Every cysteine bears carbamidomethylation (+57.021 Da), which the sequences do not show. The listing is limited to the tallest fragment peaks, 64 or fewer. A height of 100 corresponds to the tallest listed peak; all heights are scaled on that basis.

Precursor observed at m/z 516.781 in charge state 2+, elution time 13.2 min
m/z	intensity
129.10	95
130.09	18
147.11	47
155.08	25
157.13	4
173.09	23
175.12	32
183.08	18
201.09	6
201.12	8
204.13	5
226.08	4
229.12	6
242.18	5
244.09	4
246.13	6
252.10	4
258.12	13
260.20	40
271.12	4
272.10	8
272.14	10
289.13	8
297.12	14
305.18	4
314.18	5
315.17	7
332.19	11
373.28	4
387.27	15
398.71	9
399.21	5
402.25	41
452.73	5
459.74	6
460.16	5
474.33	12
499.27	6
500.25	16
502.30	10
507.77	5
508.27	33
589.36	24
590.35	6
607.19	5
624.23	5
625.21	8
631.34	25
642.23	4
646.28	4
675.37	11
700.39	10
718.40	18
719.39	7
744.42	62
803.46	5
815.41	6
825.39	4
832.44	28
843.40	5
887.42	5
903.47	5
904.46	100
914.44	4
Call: KCIEDVIR
P(correct): 0.99
Lower-ranked matches: none
Molecular formula: C43H77N13O14S
Monoisotopic mass: 1031.5434 Da
Precursor neutral mass: 1031.547 Da
Residues whose order the peaks leave open: V6-I7
Peak identities:
129.10	95	none
130.09	18	none
147.11	47	none
155.08	25	none
157.13	4	none
173.09	23	none
175.12	32	y(1)
183.08	18	none
201.09	6	none
201.12	8	none
204.13	5	none
226.08	4	none
229.12	6	none
242.18	5	none
244.09	4	none
246.13	6	none
252.10	4	none
258.12	13	none
260.20	40	none
271.12	4	b(2)-H2O
272.10	8	b(2)-NH3
272.14	10	none
289.13	8	b(2)
297.12	14	none
305.18	4	none
314.18	5	none
315.17	7	none
332.19	11	none
373.28	4	none
387.27	15	y(3)
398.71	9	none
399.21	5	none
402.25	41	none
452.73	5	y(7)++
459.74	6	none
460.16	5	none
474.33	12	none
499.27	6	none
500.25	16	none
502.30	10	y(4)
507.77	5	precursor-H2O++
508.27	33	precursor-NH3++
589.36	24	none
590.35	6	none
607.19	5	none
624.23	5	none
625.21	8	none
631.34	25	y(5)
642.23	4	none
646.28	4	b(5)
675.37	11	none
700.39	10	none
718.40	18	none
719.39	7	none
744.42	62	y(6)
803.46	5	none
815.41	6	none
825.39	4	none
832.44	28	none
843.40	5	none
887.42	5	y(7)-NH3
903.47	5	none
904.46	100	y(7)
914.44	4	none

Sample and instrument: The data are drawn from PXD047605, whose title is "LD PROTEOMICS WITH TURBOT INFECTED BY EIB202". The origin of the sample is Scophthalmus maximus. Experimental condition: material: liver lipid droplets; time: 48 hours post-injection; treatment: PBS injection (control). Digestion: trypsin. MS instrument: Q Exactive HF | fragmentation: HCD.